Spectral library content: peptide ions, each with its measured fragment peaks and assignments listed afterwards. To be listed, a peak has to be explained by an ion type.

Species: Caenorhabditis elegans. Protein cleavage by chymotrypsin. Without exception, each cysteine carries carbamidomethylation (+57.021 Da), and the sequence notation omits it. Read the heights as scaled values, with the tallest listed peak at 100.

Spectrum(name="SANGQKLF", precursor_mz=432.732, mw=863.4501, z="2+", peaks={101.0709: (8, "immonium Q"), 120.0808: (37, "immonium F"), 131.0816: (100, "a2"), 159.0764: (37, "b2"), 166.0859: (39, "y1"), 243.1088: (4, "ANG internal"), 255.1094: (3, "b3-H2O"), 273.1198: (2, "b3"), 279.1703: (3, "y2"), 300.1303: (24, "NGQ internal"), 314.1825: (6, "GQK internal"), 330.1409: (5, "b4"), 407.2656: (19, "y3"), 427.2667: (15, "GQKL internal"), 428.2256: (4, "NGQK internal"), 441.1742: (4, "b5-NH3"), 458.2007: (4, "b5"), 517.3161: (2, "y4-H2O"), 518.2974: (3, "y4-NH3"), 592.3458: (5, "y5"), 681.3718: (2, "b7-H2O"), 689.3628: (5, "y6-NH3"), 699.3788: (3, "b7"), 706.3883: (5, "y6")})
Conf.: 0.99